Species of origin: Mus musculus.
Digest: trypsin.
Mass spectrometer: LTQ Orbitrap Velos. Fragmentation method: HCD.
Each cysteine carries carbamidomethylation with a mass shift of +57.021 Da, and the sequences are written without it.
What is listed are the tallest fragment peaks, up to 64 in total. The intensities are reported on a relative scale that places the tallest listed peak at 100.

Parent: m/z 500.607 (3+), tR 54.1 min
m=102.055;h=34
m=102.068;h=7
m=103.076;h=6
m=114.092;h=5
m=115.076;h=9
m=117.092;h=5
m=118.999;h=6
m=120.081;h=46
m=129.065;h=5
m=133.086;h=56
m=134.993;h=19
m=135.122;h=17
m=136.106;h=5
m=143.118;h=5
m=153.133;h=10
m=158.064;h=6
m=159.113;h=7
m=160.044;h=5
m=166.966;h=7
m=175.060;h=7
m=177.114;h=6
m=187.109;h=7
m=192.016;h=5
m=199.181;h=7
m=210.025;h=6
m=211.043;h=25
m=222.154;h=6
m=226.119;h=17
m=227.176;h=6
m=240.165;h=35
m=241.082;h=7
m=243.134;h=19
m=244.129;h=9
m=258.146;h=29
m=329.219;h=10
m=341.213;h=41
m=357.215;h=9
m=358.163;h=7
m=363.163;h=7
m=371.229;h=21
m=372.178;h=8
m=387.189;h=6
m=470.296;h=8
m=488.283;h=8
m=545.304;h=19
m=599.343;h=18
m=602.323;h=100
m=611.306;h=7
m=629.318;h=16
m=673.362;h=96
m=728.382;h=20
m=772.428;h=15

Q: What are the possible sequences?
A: VSGLLEEVAGGFTSK[+6.0201]
Match probability: 0.99
Alternative assignments: n/a

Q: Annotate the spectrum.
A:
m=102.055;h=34 [immonium E]
m=102.068;h=7 [n/a]
m=103.076;h=6 [n/a]
m=114.092;h=5 [n/a]
m=115.076;h=9 [n/a]
m=117.092;h=5 [n/a]
m=118.999;h=6 [n/a]
m=120.081;h=46 [immonium F]
m=129.065;h=5 [int AG]
m=133.086;h=56 [n/a]
m=134.993;h=19 [n/a]
m=135.122;h=17 [y(1)-H2O]
m=136.106;h=5 [y(1)-NH3]
m=143.118;h=5 [n/a]
m=153.133;h=10 [y(1)]
m=158.064;h=6 [n/a]
m=159.113;h=7 [a(2)]
m=160.044;h=5 [n/a]
m=166.966;h=7 [n/a]
m=175.060;h=7 [n/a]
m=177.114;h=6 [n/a]
m=187.109;h=7 [b(2)]
m=192.016;h=5 [n/a]
m=199.181;h=7 [int LL-CO]
m=210.025;h=6 [n/a]
m=211.043;h=25 [n/a]
m=222.154;h=6 [y(2)-H2O]
m=226.119;h=17 [b(3)-H2O]
m=227.176;h=6 [int LL]
m=240.165;h=35 [y(2)]
m=241.082;h=7 [n/a]
m=243.134;h=19 [int LE]
m=244.129;h=9 [b(3)]
m=258.146;h=29 [int SGL]
m=329.219;h=10 [a(4)]
m=341.213;h=41 [y(3)]
m=357.215;h=9 [b(4)]
m=358.163;h=7 [int EEV]
m=363.163;h=7 [n/a]
m=371.229;h=21 [int SGLL]
m=372.178;h=8 [int LEE]
m=387.189;h=6 [n/a]
m=470.296;h=8 [b(5)]
m=488.283;h=8 [y(4)]
m=545.304;h=19 [y(5)]
m=599.343;h=18 [b(6)]
m=602.323;h=100 [y(6)]
m=611.306;h=7 [n/a]
m=629.318;h=16 [n/a]
m=673.362;h=96 [y(7)]
m=728.382;h=20 [b(7)]
m=772.428;h=15 [y(8)]

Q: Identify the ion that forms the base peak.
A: For m/z 602.323, the assignment is y(6): the last 6 residues (GGFTSK), charge 1+.

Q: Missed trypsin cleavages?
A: No missed sites.

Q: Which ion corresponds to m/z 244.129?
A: Assignment for m/z 244.129: b(3), i.e. the first 3 residues (VSG), charge 1+.

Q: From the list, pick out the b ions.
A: b2, b3, b4, b5, b6 and b7.